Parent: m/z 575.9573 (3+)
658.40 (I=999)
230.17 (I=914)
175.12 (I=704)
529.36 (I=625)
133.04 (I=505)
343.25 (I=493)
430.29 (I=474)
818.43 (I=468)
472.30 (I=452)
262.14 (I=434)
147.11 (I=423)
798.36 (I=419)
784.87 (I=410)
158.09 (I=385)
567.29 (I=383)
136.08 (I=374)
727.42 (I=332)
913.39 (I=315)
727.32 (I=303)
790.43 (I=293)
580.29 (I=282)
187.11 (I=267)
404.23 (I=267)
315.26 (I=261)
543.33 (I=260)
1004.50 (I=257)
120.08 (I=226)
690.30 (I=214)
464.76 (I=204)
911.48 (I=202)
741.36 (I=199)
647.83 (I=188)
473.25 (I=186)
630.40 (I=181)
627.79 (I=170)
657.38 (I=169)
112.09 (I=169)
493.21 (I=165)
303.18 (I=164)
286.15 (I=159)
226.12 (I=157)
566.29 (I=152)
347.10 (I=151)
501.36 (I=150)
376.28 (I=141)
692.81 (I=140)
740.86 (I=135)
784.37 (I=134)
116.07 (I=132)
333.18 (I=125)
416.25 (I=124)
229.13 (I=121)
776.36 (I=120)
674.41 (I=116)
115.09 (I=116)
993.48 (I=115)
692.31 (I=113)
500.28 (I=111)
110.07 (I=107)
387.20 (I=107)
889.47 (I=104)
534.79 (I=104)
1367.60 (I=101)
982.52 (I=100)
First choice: [+229.1629]-IEANRN[+0.9840]AC[+57.0215]YTGAR
Confidence: 99%
Could also be: none
Theoretical neutral mass: 1724.8467 Da
Protein match: Plexin-B2 (Plxnb2, B2RXS4)
Position in protein: 324-336
Protein's organism: Mus musculus
Residues whose order the peaks leave open: none
Peak annotations: [(175.12, "y_1"), (303.18, "y_3"), (404.23, "y_4"), (567.29, "y_5"), (727.32, "y_6"), (798.36, "y_7"), (913.39, "y_8"), (627.79, "y_11++"), (692.31, "y_12++"), (343.25, "b_1"), (472.30, "b_2"), (543.33, "b_3"), (657.38, "b_4"), (464.76, "b_6++"), (500.28, "b_7++"), (580.29, "b_8++"), (740.86, "b_11++"), (158.09, "y_1-NH3"), (229.13, "y_2-NH3"), (286.15, "y_3-NH3"), (387.20, "y_4-NH3"), (911.48, "b_6-NH3"), (982.52, "b_7-NH3"), (315.26, "a_1"), (347.10, "N[+0.9840]AC[+57.0215] internal"), (112.09, "immonium R-NH3"), (133.04, "immonium C(cam)"), (136.08, "immonium Y"), (230.17, "intact tag"), (692.81, "y_12++ isotope"), (741.36, "b_11++ isotope")]

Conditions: Source species: Mus musculus. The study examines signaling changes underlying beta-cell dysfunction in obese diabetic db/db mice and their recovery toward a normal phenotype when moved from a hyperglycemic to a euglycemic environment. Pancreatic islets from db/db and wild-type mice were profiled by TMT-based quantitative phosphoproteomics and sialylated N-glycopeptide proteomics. Conditions of this sample: strain: C57BL/6J; material: pancreatic islets.